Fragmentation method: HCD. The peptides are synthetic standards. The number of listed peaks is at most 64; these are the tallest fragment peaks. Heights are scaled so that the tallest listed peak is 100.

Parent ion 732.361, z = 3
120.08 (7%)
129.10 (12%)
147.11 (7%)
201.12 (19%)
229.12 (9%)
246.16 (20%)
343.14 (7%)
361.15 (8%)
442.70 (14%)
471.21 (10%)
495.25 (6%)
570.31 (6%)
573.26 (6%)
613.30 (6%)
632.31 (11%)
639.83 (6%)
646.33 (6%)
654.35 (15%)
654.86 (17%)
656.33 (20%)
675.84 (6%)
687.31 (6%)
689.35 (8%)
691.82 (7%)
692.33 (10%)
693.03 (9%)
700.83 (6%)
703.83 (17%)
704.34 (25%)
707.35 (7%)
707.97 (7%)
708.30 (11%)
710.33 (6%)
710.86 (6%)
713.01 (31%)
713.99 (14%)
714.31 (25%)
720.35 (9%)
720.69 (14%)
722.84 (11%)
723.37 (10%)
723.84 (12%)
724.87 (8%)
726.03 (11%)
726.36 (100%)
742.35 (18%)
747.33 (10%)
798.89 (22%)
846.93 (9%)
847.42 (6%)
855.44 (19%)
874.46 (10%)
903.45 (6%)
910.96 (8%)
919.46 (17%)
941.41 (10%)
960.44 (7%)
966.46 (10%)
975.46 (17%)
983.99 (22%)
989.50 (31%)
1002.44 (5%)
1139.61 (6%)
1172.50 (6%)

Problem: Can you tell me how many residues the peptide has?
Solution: Residues: 20.

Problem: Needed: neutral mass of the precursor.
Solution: Multiplying (m/z − 1.00728) by 3 gives a neutral mass of 2194.061 Da.

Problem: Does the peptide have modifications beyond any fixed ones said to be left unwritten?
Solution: Modifications to report: none.

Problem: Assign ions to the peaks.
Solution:
* 246.16 = y2 +AR
* 747.33 = y7
* 442.70 = y8 2+ +H
* 941.41 = y9 +G
* 471.21 = y9 2+
* 691.82 = y13 2+
* 742.35 = y14 2+ +T
* 798.89 = y15 2+ +L
* 855.44 = y16 2+ +L
* 919.46 = y17 2+ +Q
* 983.99 = y18 2+ +E
* 689.35 = y19 3+ +V
* 229.12 = b2 +EV
* 724.87 = b13 2+
* 975.46 = b18 2+
* 966.46 = b18-H2O 2+
* 201.12 = a2
* 726.36 = prec-H2O 3+

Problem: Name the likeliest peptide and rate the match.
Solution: EVEQLLTREGVGHDEAGEAR, secure, 99%